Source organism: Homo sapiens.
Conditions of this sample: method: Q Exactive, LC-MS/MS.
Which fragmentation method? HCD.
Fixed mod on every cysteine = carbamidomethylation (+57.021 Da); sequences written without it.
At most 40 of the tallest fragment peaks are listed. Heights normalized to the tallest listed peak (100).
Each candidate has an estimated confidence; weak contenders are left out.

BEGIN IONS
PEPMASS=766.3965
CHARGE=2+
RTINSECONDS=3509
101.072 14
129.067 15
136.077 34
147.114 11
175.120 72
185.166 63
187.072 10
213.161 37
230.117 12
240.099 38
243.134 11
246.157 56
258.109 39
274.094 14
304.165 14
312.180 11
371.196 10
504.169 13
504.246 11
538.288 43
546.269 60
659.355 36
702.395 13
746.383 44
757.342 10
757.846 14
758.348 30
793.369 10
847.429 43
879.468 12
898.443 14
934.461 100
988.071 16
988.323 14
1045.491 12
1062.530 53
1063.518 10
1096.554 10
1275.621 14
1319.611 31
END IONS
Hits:
#1 VLEQQSTSLGQDAR (confidence 0.99)
Mods: none
Calculated monoisotopic mass: 1530.7638 Da
Matched intensity: 69%
Bond coverage: 9 of 13
Protein match: Laminin subunit alpha-5 (LAMA5, O15230)
Position in protein: 2235-2248
Observed mass: 1530.778 Da
Fragment annotation: 175.12 (y_1), 246.16 (y_2), 546.27 (y_5), 659.36 (y_6), 746.38 (y_7), 847.43 (y_8), 934.46 (y_9), 1062.53 (y_10), 1319.61 (y_12), 213.16 (b_2), 1045.49 (y_10-NH3), 185.17 (a_2), 187.07 (int. DA), 230.12 (int. EQ-CO), 240.10 (int. EQ-H2O), 243.13 (int. LE), 258.11 (int. EQ), 371.20 (int. LEQ), 101.07 (imm Q)